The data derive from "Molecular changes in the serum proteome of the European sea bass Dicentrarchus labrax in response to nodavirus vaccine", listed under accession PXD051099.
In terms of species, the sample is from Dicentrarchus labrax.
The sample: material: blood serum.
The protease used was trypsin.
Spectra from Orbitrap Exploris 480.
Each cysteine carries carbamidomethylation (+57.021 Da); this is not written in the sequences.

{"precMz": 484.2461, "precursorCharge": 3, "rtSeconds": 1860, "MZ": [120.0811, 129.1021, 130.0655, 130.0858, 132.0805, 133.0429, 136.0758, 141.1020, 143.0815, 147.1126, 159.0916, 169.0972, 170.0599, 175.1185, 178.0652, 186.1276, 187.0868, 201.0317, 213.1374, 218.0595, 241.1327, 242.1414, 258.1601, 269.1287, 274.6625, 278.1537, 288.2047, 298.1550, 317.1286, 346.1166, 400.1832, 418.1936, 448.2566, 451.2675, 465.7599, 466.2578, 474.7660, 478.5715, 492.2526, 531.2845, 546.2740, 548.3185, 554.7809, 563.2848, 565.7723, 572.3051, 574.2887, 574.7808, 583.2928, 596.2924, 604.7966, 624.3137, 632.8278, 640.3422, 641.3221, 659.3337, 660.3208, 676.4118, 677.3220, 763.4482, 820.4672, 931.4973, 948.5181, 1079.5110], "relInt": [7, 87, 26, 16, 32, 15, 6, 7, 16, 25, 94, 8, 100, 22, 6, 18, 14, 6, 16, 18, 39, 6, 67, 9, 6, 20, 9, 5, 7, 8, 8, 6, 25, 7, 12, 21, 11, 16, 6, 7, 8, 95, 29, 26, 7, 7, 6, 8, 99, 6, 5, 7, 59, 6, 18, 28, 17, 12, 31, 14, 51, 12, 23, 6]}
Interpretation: WVGCQGSKPYLR
Match confidence: confident
Elemental formula: C65H99N19O17S
Calculated mass: 1449.7187 Da
Precursor error: -1.5 ppm
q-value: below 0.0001
From protein: Sulfhydryl oxidase (qsox1, A0A8C4HSY1)
Position in protein: 402-413
Species: Dicentrarchus labrax
Precursor neutral mass: 1449.716 Da
Order taken from the database: none
Annotated peaks: 583.2928 [y10++]; 548.3185 [y4]; 159.0916 [W immonium]; 258.1601 [a2]; 632.8278 [y11++]; 820.4672 [y7]; 554.7809 [y9++]; 948.5181 [y8]; 175.1185 [y1]; 466.2578 [y8-NH3++]; 218.0595 [int GC]; 478.5715 [prec-NH3+++]; 133.0429 [C(cam) immonium]; 763.4482 [y6]; 931.4973 [y8-NH3]; 676.4118 [y5]; 465.7599 [y8-H2O++]; 474.7660 [y8++]; 288.2047 [y2]; 546.2740 [y9-NH3++]; 574.7808 [y10-NH3++]; 346.1166 [int GCQ]; 451.2675 [y3]; 317.1286 [int VGC]; 624.3137 [y11-NH3++]; 136.0758 [Y immonium]; 574.2887 [y10-H2O++]; 274.6625 [y4++]